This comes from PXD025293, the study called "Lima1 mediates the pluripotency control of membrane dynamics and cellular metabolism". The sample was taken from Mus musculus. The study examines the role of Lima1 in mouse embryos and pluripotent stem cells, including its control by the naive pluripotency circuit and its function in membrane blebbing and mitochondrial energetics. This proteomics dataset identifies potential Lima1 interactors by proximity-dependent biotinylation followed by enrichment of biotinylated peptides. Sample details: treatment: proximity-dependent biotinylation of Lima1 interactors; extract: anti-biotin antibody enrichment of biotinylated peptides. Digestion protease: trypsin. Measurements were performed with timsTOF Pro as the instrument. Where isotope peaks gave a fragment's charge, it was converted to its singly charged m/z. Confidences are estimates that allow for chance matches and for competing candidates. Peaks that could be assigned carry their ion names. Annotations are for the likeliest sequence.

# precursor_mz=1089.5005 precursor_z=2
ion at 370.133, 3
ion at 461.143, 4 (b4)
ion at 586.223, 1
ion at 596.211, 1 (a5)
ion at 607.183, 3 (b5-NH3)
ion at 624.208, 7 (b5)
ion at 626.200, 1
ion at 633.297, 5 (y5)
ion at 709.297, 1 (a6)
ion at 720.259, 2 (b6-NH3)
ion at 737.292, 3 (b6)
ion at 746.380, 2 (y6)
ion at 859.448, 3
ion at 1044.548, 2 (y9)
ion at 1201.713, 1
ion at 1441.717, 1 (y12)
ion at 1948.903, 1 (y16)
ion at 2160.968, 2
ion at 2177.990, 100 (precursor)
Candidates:
1. DNC[+57.0215]AYISFYNALLHEGYK, probability 90%
Molecular formula: C99H140N24O30S; Calculated monoisotopic mass: 2176.9888 Da; Bonds covered: 7 of 17; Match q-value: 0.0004